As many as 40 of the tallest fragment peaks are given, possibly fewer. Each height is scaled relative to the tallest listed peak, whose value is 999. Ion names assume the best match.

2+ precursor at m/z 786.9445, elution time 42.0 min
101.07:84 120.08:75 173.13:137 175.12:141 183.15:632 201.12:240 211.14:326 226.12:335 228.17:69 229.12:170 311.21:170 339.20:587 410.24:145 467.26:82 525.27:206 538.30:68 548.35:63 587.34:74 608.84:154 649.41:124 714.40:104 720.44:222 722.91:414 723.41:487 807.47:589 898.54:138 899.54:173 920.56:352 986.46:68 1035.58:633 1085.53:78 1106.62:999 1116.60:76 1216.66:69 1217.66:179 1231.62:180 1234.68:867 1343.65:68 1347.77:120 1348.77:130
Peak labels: 175.12: y_1 +R, 548.35: y_4 +FLL, 649.41: y_5 +T, 720.44: y_6 +A, 807.47: y_7 +S, 920.56: y_8 +L, 1035.58: y_9 +D, 1106.62: y_10 +A, 1234.68: y_11 +Q, 1347.77: y_12 +I, 722.91: y_13++ +P, 226.12: b_3 +GAP, 339.20: b_4 +I, 467.26: b_5 +Q, 538.30: b_6 +A, 1217.66: y_11-NH3, 608.84: y_11-H2O++, 714.40: y_13-NH3++, 101.07: a_2, 311.21: a_4, 173.13: int LS-CO, 183.15: int PI-CO, 201.12: int LS, 211.14: int PI, 229.12: int DL, 410.24: int APIQ, 525.27: int PIQAD, 120.08: immonium F, 723.41: y_13++ isotope, 1348.77: y_12 isotope
Possible peptides: {"GAPIQADLSATFLLR": "firm, 99%"}
Modifications: none
Formula: C71H117N19O21
Share of listed intensity explained: 90%
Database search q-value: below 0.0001
Neutral mass: 1571.874 Da
Order not fixed by the main ion series: G1-A2, F12-L14

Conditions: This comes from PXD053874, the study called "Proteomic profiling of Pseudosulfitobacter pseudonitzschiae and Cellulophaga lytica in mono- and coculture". Species listed for the study: Cellulophaga lytica and Pseudosulfitobacter pseudonitzschiae. Conditions of this sample: material: cells from agar colonies; medium: RMAR agar (1.2% agar). Peptides were produced with trypsin as the protease. MS2 spectra: HCD, acquired on Orbitrap Exploris 480.